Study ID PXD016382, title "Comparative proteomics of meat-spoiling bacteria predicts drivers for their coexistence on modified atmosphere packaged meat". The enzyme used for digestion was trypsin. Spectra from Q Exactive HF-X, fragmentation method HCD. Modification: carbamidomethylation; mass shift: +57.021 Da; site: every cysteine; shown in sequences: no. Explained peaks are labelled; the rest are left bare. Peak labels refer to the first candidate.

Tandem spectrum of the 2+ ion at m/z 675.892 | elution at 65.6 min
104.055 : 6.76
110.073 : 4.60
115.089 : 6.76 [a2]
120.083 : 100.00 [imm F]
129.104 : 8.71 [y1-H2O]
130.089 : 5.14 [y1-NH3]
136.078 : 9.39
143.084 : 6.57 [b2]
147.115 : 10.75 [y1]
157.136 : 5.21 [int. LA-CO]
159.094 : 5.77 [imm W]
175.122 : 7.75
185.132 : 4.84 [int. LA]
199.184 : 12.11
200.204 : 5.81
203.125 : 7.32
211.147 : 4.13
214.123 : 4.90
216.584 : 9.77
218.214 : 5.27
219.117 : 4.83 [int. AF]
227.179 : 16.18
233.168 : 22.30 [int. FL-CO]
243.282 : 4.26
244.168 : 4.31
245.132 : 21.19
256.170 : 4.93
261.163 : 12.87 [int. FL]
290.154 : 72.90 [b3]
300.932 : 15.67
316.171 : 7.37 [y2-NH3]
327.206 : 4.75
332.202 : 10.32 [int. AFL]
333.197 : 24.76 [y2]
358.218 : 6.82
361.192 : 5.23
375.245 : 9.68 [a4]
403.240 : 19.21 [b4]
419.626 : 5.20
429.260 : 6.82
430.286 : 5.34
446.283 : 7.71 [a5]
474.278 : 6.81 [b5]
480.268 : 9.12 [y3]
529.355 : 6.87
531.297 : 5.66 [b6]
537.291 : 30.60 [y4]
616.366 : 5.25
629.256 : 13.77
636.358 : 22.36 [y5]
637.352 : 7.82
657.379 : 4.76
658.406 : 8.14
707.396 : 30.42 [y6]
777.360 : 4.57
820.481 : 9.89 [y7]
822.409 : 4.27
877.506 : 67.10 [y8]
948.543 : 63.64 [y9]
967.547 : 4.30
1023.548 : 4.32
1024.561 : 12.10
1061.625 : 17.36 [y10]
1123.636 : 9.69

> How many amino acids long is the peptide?
13 residues in total.

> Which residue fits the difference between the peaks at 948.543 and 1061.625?
Spacing 113.082 -> leucine or isoleucine (L/I), residue mass 113.084.

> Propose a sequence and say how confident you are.
1. AAFLAGLAVGFWK (prob. 99%)

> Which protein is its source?
Glycerol kinase (glpK, A0AAW9JWY8, Carnobacterium maltaromaticum), residues 444 to 456; number of other genes with the same peptide: 1.

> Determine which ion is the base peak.
m/z: 120.083 | Ion: imm F | Description: the immonium ion of phenylalanine

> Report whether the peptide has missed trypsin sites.
Zero missed sites.